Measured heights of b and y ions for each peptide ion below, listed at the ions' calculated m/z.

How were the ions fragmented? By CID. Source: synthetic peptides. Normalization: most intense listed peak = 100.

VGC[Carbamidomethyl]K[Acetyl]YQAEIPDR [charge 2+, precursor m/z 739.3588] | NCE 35
Masse 290.146, Int. 1 [y2]; Masse 317.128, Int. 2 [b3]
Masse 387.199, Int. 100 [y3]; Masse 487.233, Int. 5 [b4]
Masse 500.283, Int. 34 [y4]; Masse 629.325, Int. 17 [y5]
Masse 650.297, Int. 10 [b5]; Masse 661.314, Int. 14 [y10++]
Masse 689.825, Int. 3 [y11++]; Masse 700.362, Int. 23 [y6]
Masse 778.355, Int. 10 [b6]; Masse 828.421, Int. 21 [y7]
Masse 849.392, Int. 9 [b7]; Masse 978.435, Int. 24 [b8]
Masse 991.484, Int. 24 [y8]; Masse 1091.519, Int. 96 [b9]
Masse 1161.590, Int. 6 [y9]; Masse 1188.572, Int. 1 [b10]
Masse 1303.599, Int. 3 [b11]

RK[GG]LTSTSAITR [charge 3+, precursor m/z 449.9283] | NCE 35
Masse 175.119, Int. 8 [y1]; Masse 195.129, Int. 1 [y3++]
Masse 200.127, Int. 1 [b2++]; Masse 230.648, Int. 2 [y4++]
Masse 256.669, Int. 4 [b3++]; Masse 274.164, Int. 14 [y5++]
Masse 276.167, Int. 29 [y2]; Masse 307.193, Int. 28 [b4++]
Masse 324.687, Int. 23 [y6++]; Masse 350.709, Int. 44 [b5++]
Masse 368.203, Int. 10 [y7++]; Masse 389.251, Int. 95 [y3]
Masse 399.246, Int. 8 [b2]; Masse 401.233, Int. 87 [b6++]
Masse 418.727, Int. 21 [y8++]; Masse 444.749, Int. 1 [b7++]
Masse 460.288, Int. 86 [y4]; Masse 475.269, Int. 2 [y9++]
Masse 480.267, Int. 61 [b8++]; Masse 512.330, Int. 12 [b3]
Masse 536.809, Int. 21 [b9++]; Masse 547.320, Int. 100 [y5]
Masse 587.333, Int. 27 [b10++]; Masse 596.338, Int. 3 [y10++]
Masse 613.378, Int. 28 [b4]; Masse 648.367, Int. 19 [y6]
Masse 700.410, Int. 22 [b5]; Masse 735.400, Int. 13 [y7]
Masse 801.458, Int. 8 [b6]; Masse 836.447, Int. 1 [y8]
Masse 959.527, Int. 1 [b8]

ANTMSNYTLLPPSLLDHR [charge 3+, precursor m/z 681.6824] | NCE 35
Masse 270.648, Int. 2 [y4++]; Masse 287.135, Int. 7 [b3]
Masse 312.178, Int. 12 [y2]; Masse 418.175, Int. 2 [b4]
Masse 419.233, Int. 4 [y7++]; Masse 427.205, Int. 2 [y3]
Masse 467.759, Int. 95 [y8++]; Masse 505.208, Int. 4 [b5]
Masse 524.301, Int. 16 [y9++]; Masse 540.289, Int. 4 [y4]
Masse 580.843, Int. 9 [y10++]; Masse 619.250, Int. 4 [b6]
Masse 631.367, Int. 21 [y11++]; Masse 653.373, Int. 14 [y5]
Masse 712.898, Int. 14 [y12++]; Masse 769.920, Int. 20 [y13++]
Masse 782.314, Int. 2 [b7]; Masse 813.436, Int. 98 [y14++]
Masse 837.458, Int. 9 [y7]; Masse 878.956, Int. 55 [y15++]
Masse 929.480, Int. 100 [y16++]; Masse 934.510, Int. 48 [y8]
Masse 996.445, Int. 5 [b9]; Masse 1047.595, Int. 4 [y9]
Masse 1109.530, Int. 7 [b10]

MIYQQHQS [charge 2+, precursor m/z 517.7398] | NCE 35
Masse 245.132, Int. 29 [b2]; Masse 371.167, Int. 17 [y3]
Masse 395.678, Int. 36 [y6++]; Masse 401.189, Int. 2 [b6++]
Masse 408.195, Int. 17 [b3]; Masse 452.220, Int. 14 [y7++]
Masse 465.219, Int. 31 [b7++]; Masse 499.226, Int. 88 [y4]
Masse 536.254, Int. 10 [b4]; Masse 627.284, Int. 17 [y5]
Masse 664.312, Int. 5 [b5]; Masse 790.348, Int. 100 [y6]
Masse 801.371, Int. 10 [b6]; Masse 903.432, Int. 7 [y7]

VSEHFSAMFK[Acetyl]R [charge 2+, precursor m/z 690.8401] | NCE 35
Masse 300.642, Int. 1 [b5++]; Masse 345.224, Int. 5 [y2]
Masse 445.197, Int. 1 [b8++]; Masse 453.209, Int. 16 [b4]
Masse 492.293, Int. 17 [y3]; Masse 518.732, Int. 1 [b9++]
Masse 533.269, Int. 61 [y8++]; Masse 597.790, Int. 16 [y9++]
Masse 600.278, Int. 36 [b5]; Masse 623.333, Int. 24 [y4]
Masse 641.306, Int. 30 [y10++]; Masse 694.370, Int. 3 [y5]
Masse 758.347, Int. 10 [b7]; Masse 781.403, Int. 100 [y6]
Masse 889.387, Int. 8 [b8]; Masse 928.471, Int. 85 [y7]
Masse 1036.456, Int. 6 [b9]; Masse 1065.530, Int. 10 [y8]
Masse 1194.572, Int. 3 [y9]; Masse 1206.561, Int. 8 [b10]

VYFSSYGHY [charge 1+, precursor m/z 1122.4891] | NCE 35
Masse 319.140, Int. 5 [y2]; Masse 376.162, Int. 13 [y3]
Masse 497.239, Int. 1 [b4]; Masse 539.225, Int. 14 [y4]
Masse 626.257, Int. 15 [y5]; Masse 713.289, Int. 20 [y6]
Masse 747.335, Int. 2 [b6]; Masse 804.356, Int. 4 [b7]
Masse 860.357, Int. 33 [y7]; Masse 941.415, Int. 100 [b8]
Masse 1023.421, Int. 6 [y8]

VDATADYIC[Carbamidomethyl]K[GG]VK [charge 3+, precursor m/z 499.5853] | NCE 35
Masse 147.113, Int. 2 [y1]; Masse 215.103, Int. 20 [b2]
Masse 246.181, Int. 5 [y2]; Masse 286.140, Int. 4 [b3]
Masse 324.679, Int. 12 [y4++]; Masse 381.221, Int. 10 [y5++]
Masse 387.187, Int. 2 [b4]; Masse 458.225, Int. 1 [b5]
Masse 462.752, Int. 12 [y6++]; Masse 488.319, Int. 15 [y3]
Masse 520.266, Int. 5 [y7++]; Masse 555.784, Int. 25 [y8++]
Masse 573.251, Int. 7 [b6]; Masse 606.308, Int. 16 [y9++]
Masse 626.287, Int. 4 [b10++]; Masse 641.827, Int. 100 [y10++]
Masse 648.350, Int. 52 [y4]; Masse 675.822, Int. 2 [b11++]
Masse 699.340, Int. 80 [y11++]; Masse 736.315, Int. 21 [b7]
Masse 761.434, Int. 5 [y5]; Masse 849.399, Int. 4 [b8]
Masse 924.497, Int. 2 [y6]

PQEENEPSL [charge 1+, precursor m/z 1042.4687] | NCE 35
Masse 316.187, Int. 4 [y3]; Masse 355.161, Int. 10 [b3]
Masse 484.204, Int. 22 [b4]; Masse 598.247, Int. 13 [b5]
Masse 688.315, Int. 1 [y6]; Masse 727.289, Int. 100 [b6]
Masse 817.357, Int. 5 [y7]; Masse 824.342, Int. 7 [b7]
Masse 911.374, Int. 8 [b8]